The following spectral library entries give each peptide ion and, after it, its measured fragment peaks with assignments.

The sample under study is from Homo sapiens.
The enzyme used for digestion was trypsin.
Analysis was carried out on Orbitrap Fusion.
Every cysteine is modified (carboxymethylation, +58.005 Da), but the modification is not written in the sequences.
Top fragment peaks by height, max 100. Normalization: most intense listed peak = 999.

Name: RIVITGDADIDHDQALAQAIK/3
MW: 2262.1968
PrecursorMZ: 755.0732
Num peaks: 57
110.072 274 imm(H)
117.664 75
129.103 312 y1-H2O
130.087 144 y1-NH3
136.076 160
147.113 461 y1
148.478 96
159.093 98
173.492 999
175.120 179
176.152 98
197.331 109
199.181 144
230.115 182
258.110 358
260.197 193 y2
293.943 116
314.099 123
327.133 127
345.143 181 internal TGDA
423.190 122
480.994 153
532.328 379
538.303 158
547.803 340 y10++
573.287 153
605.307 159 y11++
653.847 153 b12++
662.355 230
691.866 378
692.838 174
701.845 378
702.342 474 b13-H2O++
711.360 350 b13++
723.361 159
738.502 144
746.386 259 y14-NH3++
749.400 221 parent-NH3+++
761.372 145
775.392 284 b14++
810.912 794 b15++
833.499 157
867.449 415 b16++
872.453 320
876.374 153
902.970 405 b17++
941.515 432 b9
957.541 238 y9
958.530 180
967.000 372 b18++
994.489 135
1002.511 186 b19++
1003.018 425 b19++ isotope
1006.524 161
1058.515 187
1169.624 315 b11
1209.630 172 y11
Estimated probability: 99%

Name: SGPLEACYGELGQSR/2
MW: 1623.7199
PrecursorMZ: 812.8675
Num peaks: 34
115.086 56
128.428 59
129.103 94
143.317 68
145.037 54
173.495 224
175.119 74 y1
183.150 225
186.087 74 internal GQ
196.551 63
242.114 457 b3
268.098 77
327.204 247 a4
355.197 122 b4
411.221 136
447.235 215 y4
466.234 107 b5-H2O
481.483 96
484.244 93 b5
510.267 107
523.609 87
560.320 192 y5
740.842 174 y13++
746.385 467 y7
747.379 133
901.626 92
909.450 527 y8
1070.468 788 y9
1087.551 137
1141.505 999 y10
1270.543 352 y11
1378.113 82
1383.614 94 y12
1384.607 99 y12 isotope
Estimated probability: 99%

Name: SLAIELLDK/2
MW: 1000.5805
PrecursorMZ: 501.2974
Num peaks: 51
113.061 25
113.950 23
120.081 162
127.131 25
129.103 66 y1-H2O
130.065 28
130.086 28 y1-NH3
136.076 74
144.103 42
147.113 69 y1
157.134 102 internal LA-CO
159.093 38
173.113 65
173.129 999 a2
173.493 684
173.504 65
175.119 79
176.585 31
185.129 90 internal LA
201.124 374 b2
212.103 123
215.138 57 internal IE-CO
243.135 104 internal IE
262.141 128 y2
266.151 36
272.161 116 b3
282.719 36
301.188 104
312.962 37
314.173 147 internal AIE
375.228 65 y3
412.223 47
426.197 40
427.256 106 internal LAIE
482.589 44
482.679 75
482.755 51
488.311 134 y4
543.323 42
547.303 39
599.344 43 y5-H2O
617.355 162 y5
657.364 54
658.377 46
674.398 41
690.631 40
730.441 193 y6
787.486 40
791.216 38
801.477 521 y7
804.439 79
Estimated probability: 99%